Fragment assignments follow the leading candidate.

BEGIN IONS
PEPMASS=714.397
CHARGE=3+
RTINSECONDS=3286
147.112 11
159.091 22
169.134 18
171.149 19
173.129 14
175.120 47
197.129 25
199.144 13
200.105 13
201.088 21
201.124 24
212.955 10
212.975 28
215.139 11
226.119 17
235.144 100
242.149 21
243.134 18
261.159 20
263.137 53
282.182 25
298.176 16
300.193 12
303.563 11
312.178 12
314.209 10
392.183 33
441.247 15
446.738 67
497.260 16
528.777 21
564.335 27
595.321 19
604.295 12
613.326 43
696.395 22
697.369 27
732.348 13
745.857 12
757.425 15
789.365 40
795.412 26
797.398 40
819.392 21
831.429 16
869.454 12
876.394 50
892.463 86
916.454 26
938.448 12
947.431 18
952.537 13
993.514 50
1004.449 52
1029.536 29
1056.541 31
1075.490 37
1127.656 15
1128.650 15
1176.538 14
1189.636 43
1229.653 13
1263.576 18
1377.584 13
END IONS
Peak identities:
y1 +R: 175.120
y2 +H: 312.178
y7: 795.412
y8 +P: 892.463
y8++: 446.738
y9 +T: 993.514
y9++: 497.260
y11 +PV: 1189.636
y11++: 595.321
b2 +IQ: 242.149
b4 +QA: 441.247
internal SPL: 298.176
What it could be:
1) IQQALTSPLPVTPPLEGSHR (fairly high, 90%)
Modifications: none
Monoisotopic mass: 2140.1641 Da
Intensity explained: 26%
Bonds covered: 8 of 19
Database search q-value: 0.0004
Protein: Phosphatase and actin regulator 4 (PHACTR4, F1MCY2)
Protein's organism: Bos taurus
Observed mass: 2140.169 Da
Order not fixed by the main ion series: I1-Q2, Q3-A4, L5-L9, P10-V11, P14-S18
Likely interfering peptide: YVELFLNSTAGASGGAYEHR [z=3] - b2 263.137, b3 392.183, y6 732.348, y7 789.365, y8 876.394, y9 947.431, y11 1075.490, y12 1176.538, y13 1263.576

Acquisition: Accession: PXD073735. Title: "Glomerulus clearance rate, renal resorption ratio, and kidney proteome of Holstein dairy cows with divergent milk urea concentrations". Sample organism: Bos taurus. Enzyme used for proteolysis: trypsin. The data come from Q Exactive HF.